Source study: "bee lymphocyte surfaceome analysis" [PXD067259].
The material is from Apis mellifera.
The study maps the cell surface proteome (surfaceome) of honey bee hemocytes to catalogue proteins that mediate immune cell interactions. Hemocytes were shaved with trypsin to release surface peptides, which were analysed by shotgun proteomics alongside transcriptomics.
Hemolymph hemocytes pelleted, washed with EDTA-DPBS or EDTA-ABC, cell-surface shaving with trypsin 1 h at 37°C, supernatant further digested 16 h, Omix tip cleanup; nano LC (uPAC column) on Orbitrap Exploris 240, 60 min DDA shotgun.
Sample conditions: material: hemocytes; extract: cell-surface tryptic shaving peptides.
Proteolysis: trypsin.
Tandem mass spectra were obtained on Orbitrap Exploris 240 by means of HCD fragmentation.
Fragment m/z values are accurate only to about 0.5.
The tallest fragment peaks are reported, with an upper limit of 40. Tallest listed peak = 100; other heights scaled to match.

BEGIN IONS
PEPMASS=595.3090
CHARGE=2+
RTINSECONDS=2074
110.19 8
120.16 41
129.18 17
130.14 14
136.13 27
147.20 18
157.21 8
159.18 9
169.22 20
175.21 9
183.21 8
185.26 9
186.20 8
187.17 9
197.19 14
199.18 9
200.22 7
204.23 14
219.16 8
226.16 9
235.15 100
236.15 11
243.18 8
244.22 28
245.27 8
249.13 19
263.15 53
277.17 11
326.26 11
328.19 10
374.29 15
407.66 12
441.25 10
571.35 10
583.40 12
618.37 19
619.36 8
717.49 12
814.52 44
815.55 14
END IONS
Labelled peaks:
120.16	imm. F
129.18	y1-H2O
147.20	y1
187.17	y2-NH3
204.23	y2
235.15	a2
263.15	b2
374.29	y4
618.37	y6
619.36	y6 iso1
717.49	y7
814.52	y8
815.55	y8 iso1
Potential peptides:
1) DFLPVEDGLGK, 99%
Modifications: none; Monoisotopic mass: 1188.6027 Da; Matched intensity: 54%; Bonds covered: 7 of 10; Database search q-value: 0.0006; Taxon: Apis mellifera; Observed mass: 1188.603 Da